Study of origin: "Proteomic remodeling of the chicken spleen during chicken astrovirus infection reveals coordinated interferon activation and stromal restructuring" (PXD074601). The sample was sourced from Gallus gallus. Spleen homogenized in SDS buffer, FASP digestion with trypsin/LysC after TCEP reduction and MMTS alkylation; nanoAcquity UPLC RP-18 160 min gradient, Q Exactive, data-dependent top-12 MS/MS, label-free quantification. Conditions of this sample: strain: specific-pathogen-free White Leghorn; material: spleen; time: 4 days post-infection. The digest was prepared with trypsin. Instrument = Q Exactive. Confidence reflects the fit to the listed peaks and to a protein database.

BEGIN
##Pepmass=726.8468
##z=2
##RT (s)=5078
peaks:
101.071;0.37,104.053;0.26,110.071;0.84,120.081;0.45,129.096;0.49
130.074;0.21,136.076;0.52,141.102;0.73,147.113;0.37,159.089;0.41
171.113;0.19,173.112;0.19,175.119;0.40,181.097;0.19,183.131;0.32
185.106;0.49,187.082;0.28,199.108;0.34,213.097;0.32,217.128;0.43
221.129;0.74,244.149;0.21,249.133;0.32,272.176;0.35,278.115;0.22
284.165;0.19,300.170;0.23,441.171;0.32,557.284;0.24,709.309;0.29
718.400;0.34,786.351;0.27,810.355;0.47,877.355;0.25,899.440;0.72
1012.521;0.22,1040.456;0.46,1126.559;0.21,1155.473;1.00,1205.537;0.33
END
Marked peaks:
147.113	y1
557.284	y4
786.351	y6
899.440	y7
1012.521	y8
1126.559	y9
441.171	b4
110.071	imm. H
159.089	imm. W
Interpretation: DPNNILNDWSHK (almost certain, 99%)
Elemental formula: C63H93N19O21 | Monoisotopic mass: 1451.6793 Da | Explained intensity: 24% | Cleavages seen: 6 of 11 | From protein: 26S proteasome non-ATPase regulatory subunit 12 (PSMD12, F1NPQ0) | Organism: Gallus gallus | Measured neutral mass: 1451.679 Da
Another precursor seems to contribute: LWDTETGQC(+45.99)ISR/2 at m/z 727.82, with y1 175.119, b2 300.170, y6 709.309, y7 810.355, y9 1040.456, y10 1155.473